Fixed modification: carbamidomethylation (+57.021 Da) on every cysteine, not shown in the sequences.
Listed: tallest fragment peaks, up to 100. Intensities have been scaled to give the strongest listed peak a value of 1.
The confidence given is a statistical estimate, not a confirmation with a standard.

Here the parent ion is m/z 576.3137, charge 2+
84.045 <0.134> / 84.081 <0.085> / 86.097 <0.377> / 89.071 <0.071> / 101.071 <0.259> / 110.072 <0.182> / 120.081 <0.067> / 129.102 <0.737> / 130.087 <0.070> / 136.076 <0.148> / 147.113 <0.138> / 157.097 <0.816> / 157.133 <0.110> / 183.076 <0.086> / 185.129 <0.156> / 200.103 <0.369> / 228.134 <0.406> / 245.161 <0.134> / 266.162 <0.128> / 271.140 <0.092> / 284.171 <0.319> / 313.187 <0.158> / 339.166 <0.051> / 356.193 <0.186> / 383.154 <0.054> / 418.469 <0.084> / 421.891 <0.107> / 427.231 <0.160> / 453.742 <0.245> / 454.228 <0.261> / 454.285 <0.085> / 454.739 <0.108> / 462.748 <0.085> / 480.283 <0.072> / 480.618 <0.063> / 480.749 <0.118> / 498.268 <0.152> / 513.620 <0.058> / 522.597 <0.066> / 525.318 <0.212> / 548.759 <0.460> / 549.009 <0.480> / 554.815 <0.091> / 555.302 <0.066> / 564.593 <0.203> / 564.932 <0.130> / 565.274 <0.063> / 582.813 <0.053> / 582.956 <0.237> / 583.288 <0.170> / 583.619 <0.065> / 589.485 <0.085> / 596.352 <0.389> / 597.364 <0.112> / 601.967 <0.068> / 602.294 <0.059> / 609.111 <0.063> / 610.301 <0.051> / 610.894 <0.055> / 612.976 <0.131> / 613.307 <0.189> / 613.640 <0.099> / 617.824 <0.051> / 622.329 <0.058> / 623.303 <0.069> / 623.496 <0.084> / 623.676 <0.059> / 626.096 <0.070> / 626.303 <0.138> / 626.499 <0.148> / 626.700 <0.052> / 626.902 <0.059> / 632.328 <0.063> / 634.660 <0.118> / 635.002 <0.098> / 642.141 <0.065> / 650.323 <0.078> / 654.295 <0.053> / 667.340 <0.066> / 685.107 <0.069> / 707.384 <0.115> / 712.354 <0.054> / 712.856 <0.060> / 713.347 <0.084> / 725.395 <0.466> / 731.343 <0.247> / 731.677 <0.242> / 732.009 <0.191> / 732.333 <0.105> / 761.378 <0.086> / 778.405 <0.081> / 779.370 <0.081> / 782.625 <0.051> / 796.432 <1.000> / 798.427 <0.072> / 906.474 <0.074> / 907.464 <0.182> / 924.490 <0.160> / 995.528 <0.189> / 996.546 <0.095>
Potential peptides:
1. [+43.0058]-LAQAEAAGLHK [99%]
Mods: carbamylation on the N-terminus | Calculated mass: 1150.6095 Da | Precursor error: +2.9 ppm | Share of listed intensity explained: 51% | Bond coverage: 8 of 10 | From protein: DNA topoisomerase 2-beta (TOP2B, Q02880) | Measured neutral mass: 1150.613 Da
Fragment ions:
| m/z | ion |
|---|---|
| 84.05 | immonium E-H2O |
| 84.08 | immonium K-NH3 |
| 86.10 | immonium L/I |
| 101.07 | immonium Q |
| 110.07 | immonium H |
| 129.10 | a1+ |
| 130.09 | y1-NH3+ |
| 147.11 | y1+ |
| 157.10 | b1+ |
| 200.10 | internal AQ |
| 228.13 | b2+ |
| 266.16 | y2-H2O+ |
| 271.14 | internal AQA |
| 284.17 | y2+ |
| 313.19 | internal AAGL |
| 339.17 | b3-NH3+ |
| 356.19 | b3+ |
| 427.23 | b4+ |
| 453.74 | y9-H2O++ |
| 462.75 | y9++ |
| 498.27 | y10++ |
| 525.32 | y5+ |
| 596.35 | y6+ |
| 707.38 | y7-H2O+ |
| 725.40 | y7+ |
| 796.43 | y8+ |
| 906.47 | y9-H2O+ |
| 907.46 | y9-NH3+ |
| 924.49 | y9+ |
| 995.53 | y10+ |

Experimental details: The sample was taken from Homo sapiens. Proteolysis: trypsin. Fragmentation was carried out by HCD.